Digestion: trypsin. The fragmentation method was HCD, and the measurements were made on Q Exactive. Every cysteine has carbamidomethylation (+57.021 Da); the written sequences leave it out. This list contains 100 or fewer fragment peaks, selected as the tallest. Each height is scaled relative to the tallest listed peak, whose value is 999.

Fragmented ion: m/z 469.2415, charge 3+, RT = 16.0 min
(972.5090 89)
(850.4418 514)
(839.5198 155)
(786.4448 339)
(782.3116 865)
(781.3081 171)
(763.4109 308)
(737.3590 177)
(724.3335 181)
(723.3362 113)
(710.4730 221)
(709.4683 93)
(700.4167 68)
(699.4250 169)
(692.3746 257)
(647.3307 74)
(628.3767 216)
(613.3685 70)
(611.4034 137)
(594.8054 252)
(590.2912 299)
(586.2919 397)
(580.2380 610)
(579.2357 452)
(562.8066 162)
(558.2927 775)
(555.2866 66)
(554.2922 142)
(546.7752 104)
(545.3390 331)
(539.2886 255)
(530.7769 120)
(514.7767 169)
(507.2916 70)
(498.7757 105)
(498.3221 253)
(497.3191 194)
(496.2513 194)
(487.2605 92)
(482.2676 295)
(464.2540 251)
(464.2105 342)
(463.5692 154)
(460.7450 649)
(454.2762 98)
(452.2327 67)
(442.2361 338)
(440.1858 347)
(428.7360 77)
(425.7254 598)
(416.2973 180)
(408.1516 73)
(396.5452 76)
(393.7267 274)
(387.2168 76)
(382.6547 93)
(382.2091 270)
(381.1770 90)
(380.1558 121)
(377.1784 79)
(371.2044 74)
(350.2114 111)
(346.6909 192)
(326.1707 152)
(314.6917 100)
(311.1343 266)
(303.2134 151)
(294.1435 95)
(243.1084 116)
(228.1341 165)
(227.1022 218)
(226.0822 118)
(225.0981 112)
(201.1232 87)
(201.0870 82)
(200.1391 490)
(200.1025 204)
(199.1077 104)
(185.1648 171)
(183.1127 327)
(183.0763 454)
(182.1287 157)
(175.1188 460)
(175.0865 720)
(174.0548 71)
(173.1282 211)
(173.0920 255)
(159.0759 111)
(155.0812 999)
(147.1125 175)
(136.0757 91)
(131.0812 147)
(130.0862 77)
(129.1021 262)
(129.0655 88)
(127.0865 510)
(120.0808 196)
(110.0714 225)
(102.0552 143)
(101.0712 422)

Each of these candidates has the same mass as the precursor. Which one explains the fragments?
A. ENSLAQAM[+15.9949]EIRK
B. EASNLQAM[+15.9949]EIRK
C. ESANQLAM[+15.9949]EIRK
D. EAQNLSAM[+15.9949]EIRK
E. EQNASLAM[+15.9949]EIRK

Option D.

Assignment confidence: firm, 99%
Fragment assignments:
147.1125 → y1 +K
303.2134 → y2 +R
416.2973 → y3 +I
545.3390 → y4 +E
692.3746 → y5 +M[+15.9949]
346.6909 → y5^2
763.4109 → y6 +A
382.2091 → y6^2
850.4418 → y7 +S
425.7254 → y7^2
482.2676 → y8^2 +L
539.2886 → y9^2 +N
201.0870 → b2 +EA
129.1021 → y1-18
130.0862 → y1-17
200.1391 → y3-17^2
628.3767 → y5-64
314.6917 → y5-64^2
350.2114 → y6-64^2
786.4448 → y7-64
393.7267 → y7-64^2
507.2916 → y9-64^2
530.7769 → y9-17^2
594.8054 → y10-17^2
183.0763 → b2-18
311.1343 → b3-18
102.0552 → a1
173.0920 → a2
463.5692 → precursor-17^3
101.0712 → Imm-Q